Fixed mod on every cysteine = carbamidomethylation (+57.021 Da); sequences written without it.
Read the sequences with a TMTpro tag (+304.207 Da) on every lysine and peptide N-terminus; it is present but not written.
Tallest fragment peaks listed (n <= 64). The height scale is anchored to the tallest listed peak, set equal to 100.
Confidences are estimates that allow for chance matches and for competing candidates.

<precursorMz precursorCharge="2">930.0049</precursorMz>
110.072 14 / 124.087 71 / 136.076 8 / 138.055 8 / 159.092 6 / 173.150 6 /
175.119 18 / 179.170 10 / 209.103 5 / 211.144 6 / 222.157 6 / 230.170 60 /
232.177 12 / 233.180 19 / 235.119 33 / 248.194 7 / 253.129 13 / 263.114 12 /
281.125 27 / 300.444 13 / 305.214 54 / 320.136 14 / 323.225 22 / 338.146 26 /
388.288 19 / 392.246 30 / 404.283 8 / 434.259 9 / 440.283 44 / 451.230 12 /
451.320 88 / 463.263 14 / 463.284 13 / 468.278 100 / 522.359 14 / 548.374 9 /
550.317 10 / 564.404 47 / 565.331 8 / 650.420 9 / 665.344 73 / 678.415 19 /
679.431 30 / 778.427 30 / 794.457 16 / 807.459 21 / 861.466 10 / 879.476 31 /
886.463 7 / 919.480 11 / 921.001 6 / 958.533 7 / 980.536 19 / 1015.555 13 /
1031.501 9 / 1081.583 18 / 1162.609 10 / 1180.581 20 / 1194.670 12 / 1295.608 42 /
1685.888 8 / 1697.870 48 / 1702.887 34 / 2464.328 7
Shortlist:
1) SASDLTWDN[Deamidated]LK (confidence 0.99)
Molecular formula: C70[13C]14H133N15[15N]4O27
Explained intensity: 39%
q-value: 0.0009
Taxon: Homo sapiens
Observed mass: 1857.995 Da
Order not fixed by the main ion series: none
Annotated peaks:
451.320,y1
665.344,b4
305.214,cleaved tag
564.404,y2
1295.608,b9
879.476,b6
392.246,b1
778.427,b5
679.431,y3
1180.581,b8
980.536,y5
1081.583,y6
794.457,y4
463.284,b2
1194.670,y7
550.317,b3
861.466,b6-H2O
159.092,imm. W
921.001,parent-H2O^2+

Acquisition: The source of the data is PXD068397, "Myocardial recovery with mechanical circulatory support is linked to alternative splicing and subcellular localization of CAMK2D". Organism(s): Homo sapiens. Proteolytic enzyme: trypsin. Tandem mass spectra were obtained on Q Exactive HF-X. Note that fragments of known charge are reported as if singly charged.